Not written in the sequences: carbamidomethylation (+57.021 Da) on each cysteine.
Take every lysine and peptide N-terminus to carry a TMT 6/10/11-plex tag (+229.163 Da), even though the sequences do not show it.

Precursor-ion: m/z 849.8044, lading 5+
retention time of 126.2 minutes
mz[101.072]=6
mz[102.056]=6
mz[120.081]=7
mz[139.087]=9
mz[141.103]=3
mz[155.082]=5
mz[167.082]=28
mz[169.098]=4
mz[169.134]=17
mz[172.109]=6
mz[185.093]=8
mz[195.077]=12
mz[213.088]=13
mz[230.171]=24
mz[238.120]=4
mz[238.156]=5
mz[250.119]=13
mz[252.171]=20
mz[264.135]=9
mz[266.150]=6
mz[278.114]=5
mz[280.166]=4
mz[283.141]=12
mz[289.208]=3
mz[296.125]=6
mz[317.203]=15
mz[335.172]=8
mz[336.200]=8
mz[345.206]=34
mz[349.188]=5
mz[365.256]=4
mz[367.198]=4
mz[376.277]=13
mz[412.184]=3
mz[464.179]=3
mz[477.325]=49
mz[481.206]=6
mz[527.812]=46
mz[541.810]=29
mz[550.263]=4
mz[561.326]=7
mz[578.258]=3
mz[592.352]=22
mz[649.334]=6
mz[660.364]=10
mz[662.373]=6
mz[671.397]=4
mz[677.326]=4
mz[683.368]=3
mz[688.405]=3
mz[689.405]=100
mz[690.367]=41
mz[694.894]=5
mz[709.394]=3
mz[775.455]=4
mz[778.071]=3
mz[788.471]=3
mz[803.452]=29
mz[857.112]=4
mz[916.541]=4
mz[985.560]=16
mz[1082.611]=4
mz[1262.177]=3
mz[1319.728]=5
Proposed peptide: SPFEIIS(+79.97)PPAS(+79.97)PPEM(+15.99)TGQRVPSAPGQES(+79.97)PVPDTK
Posterior probability: 0.65
Other candidates: SPFEIIS(+79.97)PPASPPEM(+15.99)TGQRVPS(+79.97)APGQES(+79.97)PVPDTK - 0.10; SPFEIIS(+79.97)PPASPPEM(+15.99)T(+79.97)GQRVPSAPGQES(+79.97)PVPDTK - 0.10
From protein: Microtubule-associated protein 1A (Map1a, Q9QYR6)
Protein positions: 1762-1795
Protein's organism: Mus musculus
Measured neutral mass: 4243.986 Da
Peak identities (top candidate): 376.28: y1, 477.33: y2, 592.35: y3, 689.41: y4, 345.21: y4(2+), 788.47: y5, 317.20: b1, 561.33: b3, 690.37: b4, 803.45: b5, 916.54: b6, 671.40: y4-H2O, 336.20: y4-H2O(2+), 683.37: y11-H3PO4(2+), 985.56: b7-H3PO4, 1082.61: b8-H3PO4, 289.21: a1, 662.37: a4, 775.46: a5, 141.10: internal-PA-CO, 155.08: internal-PG, 167.08: internal-PS-H2O, 169.10: internal-PA, 185.09: internal-PS, 213.09: internal-PD, 266.15: internal-PPA, 283.14: internal-PGQ, 412.18: internal-PGQE, 101.07: Q immonium, 102.06: E immonium, 120.08: F immonium, 230.17: cleaved tag

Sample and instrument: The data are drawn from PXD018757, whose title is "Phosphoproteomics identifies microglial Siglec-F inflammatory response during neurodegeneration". The sample originates from Mus musculus. Conditions of this sample: method: TMT labelled, phosphopeptide enrichment, LC-MS/MS. Proteolysis was carried out with trypsin. How were the ions fragmented? By HCD.